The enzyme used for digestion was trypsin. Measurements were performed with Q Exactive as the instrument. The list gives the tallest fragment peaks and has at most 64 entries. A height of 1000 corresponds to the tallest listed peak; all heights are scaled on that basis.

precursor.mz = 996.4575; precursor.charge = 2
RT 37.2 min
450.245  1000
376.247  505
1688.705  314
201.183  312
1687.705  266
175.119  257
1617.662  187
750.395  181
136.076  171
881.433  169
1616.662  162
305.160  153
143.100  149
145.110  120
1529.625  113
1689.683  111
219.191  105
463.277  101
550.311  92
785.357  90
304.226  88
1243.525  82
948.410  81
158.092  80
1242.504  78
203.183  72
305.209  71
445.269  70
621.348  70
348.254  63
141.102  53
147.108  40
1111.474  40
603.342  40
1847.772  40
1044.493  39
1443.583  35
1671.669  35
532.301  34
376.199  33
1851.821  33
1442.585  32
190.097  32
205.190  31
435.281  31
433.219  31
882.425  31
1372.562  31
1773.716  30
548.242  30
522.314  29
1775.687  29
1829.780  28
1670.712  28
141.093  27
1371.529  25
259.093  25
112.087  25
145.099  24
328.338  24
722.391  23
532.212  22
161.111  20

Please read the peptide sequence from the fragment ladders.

The precursor's neutral mass is 1990.900 Da, given m/z 996.4575 and charge 2+.

From a start of water plus a proton (19.018), the y ions read from the C-terminal end:
y1 175.119: +156.101 = R
y? 450.245: +275.126 = a gap that could be F + Q
y? 785.357: +335.112 = a gap, left open
y? 948.410: +163.053 = Y
y? 1111.474: +163.064 = Y
y? 1242.504: +131.030 = M
y? 1442.585: +200.081 = a gap that could be A + E
y? 1529.625: +87.040 = S
y? 1616.662: +87.037 = S
Interval from the last y ion to the full peptide (MH+): 375.25 = A with the terminal +304.21

Reading from the N-terminal end, the b series starts at a proton (1.007):
b1 376.247: +375.240 = A with the terminal +304.21
b2 463.277: +87.030 = S
b3 550.311: +87.034 = S
b4 621.348: +71.037 = A
b5 750.395: +129.047 = E
b6 881.433: +131.038 = M
b7 1044.493: +163.060 = Y
b? 1670.712: +626.219 = a gap, left open
Final b -> MH+ less water: 303.19 = a gap that could be F + R

Between the cleavages of b 1670.712 and y 450.245, by the precursor mass: 128.04 = a gap that could be Q, or A + G
Between the cleavages of b 1670.712 and y 175.119, by the precursor mass: 147.08 = F

Sequence with mass gaps: [iTRAQ8plex]-ASSAEMYY{335.112}{128.04}FR.

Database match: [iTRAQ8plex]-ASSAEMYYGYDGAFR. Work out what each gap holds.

GYD accounts for the 335.112 gap (calc. 335.112).
GA accounts for the 128.04 gap (calc. 128.059).
Total: 1990.904 Da calculated, 1990.900 Da from the precursor.

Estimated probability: 99%
Peaks accounted for: {"175.119": "y1", "450.245": "y4", "785.357": "y7", "948.410": "y8", "1111.474": "y9", "1242.504": "y10", "1442.585": "y12", "1529.625": "y13", "1616.662": "y14", "376.247": "b1", "463.277": "b2", "550.311": "b3", "621.348": "b4", "750.395": "b5", "881.433": "b6", "1044.493": "b7", "1670.712": "b13", "158.092": "y1-NH3", "305.160": "y2-NH3", "376.199": "y3-NH3", "433.219": "y4-NH3", "548.242": "y5-NH3", "445.269": "b2-H2O", "532.301": "b3-H2O", "603.342": "b4-H2O", "348.254": "a1", "435.281": "a2", "522.314": "a3", "722.391": "a5", "112.087": "immonium R-NH3", "136.076": "immonium Y", "305.209": "intact tag", "1443.583": "y12+i", "1617.662": "y14+i"}